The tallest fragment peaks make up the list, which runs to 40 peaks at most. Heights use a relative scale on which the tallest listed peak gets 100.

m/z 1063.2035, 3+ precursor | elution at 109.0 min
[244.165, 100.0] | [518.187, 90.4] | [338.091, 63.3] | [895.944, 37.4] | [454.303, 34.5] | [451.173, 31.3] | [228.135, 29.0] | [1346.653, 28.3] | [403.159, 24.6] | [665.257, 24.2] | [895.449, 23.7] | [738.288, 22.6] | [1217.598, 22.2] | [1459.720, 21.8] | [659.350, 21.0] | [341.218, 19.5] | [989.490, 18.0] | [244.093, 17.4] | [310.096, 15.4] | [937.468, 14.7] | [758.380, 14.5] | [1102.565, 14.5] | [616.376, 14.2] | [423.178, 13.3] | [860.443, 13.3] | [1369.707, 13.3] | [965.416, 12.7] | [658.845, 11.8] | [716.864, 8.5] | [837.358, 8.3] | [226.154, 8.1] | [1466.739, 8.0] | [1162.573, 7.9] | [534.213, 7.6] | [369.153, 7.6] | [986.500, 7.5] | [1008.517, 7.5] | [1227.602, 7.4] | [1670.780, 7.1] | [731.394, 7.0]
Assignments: y_2 244.165; y_4 454.303; b_3 338.091; b_4 451.173; b_7 738.288; b_8 837.358; b_9 965.416; y_2-H2O 226.154; b_5-H2O 534.213; a_3 310.096; a_4 423.178
Possible peptides:
  C[+39.9949]GHLTADVQVFPRPEPFVVDEEIDPIPK [40%]
Neutral mass: 3186.589 Da

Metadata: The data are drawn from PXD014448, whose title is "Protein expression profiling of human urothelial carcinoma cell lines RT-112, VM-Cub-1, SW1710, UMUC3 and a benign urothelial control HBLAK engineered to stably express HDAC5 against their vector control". Sample organism: Homo sapiens. The sample: strain: RT-112; material: cultured cells; genotype: empty vector control; health: urothelial carcinoma; medium: DMEM GlutaMAX with 10% fetal calf serum. The peptides result from digestion with trypsin. The instrument in this experiment was Q Exactive; ions were fragmented by HCD.